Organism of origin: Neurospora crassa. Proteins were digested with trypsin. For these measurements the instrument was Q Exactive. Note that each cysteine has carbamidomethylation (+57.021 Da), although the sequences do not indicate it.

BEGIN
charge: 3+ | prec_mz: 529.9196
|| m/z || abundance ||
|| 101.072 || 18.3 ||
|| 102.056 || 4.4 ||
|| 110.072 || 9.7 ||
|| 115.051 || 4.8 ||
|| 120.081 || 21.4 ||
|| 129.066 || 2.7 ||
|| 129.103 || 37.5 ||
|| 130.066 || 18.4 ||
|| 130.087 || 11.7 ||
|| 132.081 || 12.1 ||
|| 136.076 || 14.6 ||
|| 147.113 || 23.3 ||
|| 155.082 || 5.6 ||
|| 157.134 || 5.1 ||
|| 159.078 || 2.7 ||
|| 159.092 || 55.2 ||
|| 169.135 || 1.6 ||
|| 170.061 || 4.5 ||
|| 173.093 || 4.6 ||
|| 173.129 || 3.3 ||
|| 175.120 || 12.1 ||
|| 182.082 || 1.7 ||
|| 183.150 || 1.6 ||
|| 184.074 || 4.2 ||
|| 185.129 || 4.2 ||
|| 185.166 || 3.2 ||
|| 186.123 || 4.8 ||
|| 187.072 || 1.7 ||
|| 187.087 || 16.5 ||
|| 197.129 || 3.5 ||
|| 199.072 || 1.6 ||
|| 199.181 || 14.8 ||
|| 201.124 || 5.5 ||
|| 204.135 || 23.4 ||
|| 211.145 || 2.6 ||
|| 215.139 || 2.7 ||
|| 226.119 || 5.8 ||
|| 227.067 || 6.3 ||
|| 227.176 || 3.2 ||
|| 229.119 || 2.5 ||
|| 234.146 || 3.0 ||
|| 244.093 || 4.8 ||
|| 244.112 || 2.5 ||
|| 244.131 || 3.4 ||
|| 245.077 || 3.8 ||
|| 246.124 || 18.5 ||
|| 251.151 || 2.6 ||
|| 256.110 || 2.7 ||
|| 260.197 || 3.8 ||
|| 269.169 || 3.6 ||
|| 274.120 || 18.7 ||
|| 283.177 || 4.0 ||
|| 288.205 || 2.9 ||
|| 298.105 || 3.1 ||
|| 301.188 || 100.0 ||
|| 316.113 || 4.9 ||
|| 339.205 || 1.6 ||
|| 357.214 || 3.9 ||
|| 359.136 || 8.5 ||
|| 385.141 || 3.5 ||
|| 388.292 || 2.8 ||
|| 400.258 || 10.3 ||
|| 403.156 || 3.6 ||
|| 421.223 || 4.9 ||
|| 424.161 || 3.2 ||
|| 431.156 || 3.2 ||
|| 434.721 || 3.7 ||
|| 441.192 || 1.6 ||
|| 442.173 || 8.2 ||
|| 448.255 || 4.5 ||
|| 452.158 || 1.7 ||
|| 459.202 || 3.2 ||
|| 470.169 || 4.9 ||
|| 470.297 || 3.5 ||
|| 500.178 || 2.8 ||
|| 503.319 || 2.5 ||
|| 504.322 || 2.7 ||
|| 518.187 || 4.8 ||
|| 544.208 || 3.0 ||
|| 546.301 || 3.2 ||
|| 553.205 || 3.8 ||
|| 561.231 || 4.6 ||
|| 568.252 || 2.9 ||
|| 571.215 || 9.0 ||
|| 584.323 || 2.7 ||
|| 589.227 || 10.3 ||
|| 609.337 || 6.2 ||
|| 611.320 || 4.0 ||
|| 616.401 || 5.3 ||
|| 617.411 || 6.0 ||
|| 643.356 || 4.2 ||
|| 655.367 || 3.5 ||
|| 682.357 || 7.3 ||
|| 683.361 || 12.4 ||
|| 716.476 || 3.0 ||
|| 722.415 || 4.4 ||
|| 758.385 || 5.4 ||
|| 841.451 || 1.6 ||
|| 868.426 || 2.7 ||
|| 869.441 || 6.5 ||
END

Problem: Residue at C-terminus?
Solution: Lysine (K)

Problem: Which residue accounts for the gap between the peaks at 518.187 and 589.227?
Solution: Difference 71.040, in line with alanine (A) (residue mass 71.037).

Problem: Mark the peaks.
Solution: 147.113: y1, 204.135: y2, 301.188: y3, 400.258: y4, 643.356: y6, 758.385: y7, 274.120: b2, 518.187: b4, 589.227: b5, 129.103: y1-H2O, 130.087: y1-NH3, 186.123: y2-H2O, 283.177: y3-H2O, 868.426: y8-H2O, 434.721: y8-H2O++, 256.110: b2-H2O, 500.178: b4-H2O, 571.215: b5-H2O, 246.124: a2, 561.231: a5, 155.082: internal PG, 157.134: internal AI-CO, 159.078: internal DA-CO, 169.135: internal VP-CO, 185.129: internal AI, 187.072: internal DA, 197.129: internal VP, 227.067: internal ED-H2O, 244.093: internal QD, 245.077: internal ED, 298.105: internal EDA-H2O, 316.113: internal EDA, 359.136: internal DGW, 431.156: internal WED, 101.072: imm. Q, 102.056: imm. E, 159.092: imm. W

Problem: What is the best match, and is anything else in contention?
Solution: SWEDAIQDGWVPGK
Probability: 99%

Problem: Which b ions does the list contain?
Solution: b2, b4 and b5.

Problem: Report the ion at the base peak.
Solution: Ion: y3. m/z: 301.188. Corresponds to the last 3 residues (PGK), charge 1+.

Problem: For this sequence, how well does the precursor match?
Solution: The theoretical m/z is 529.9195, which gives an error of +0.3 ppm.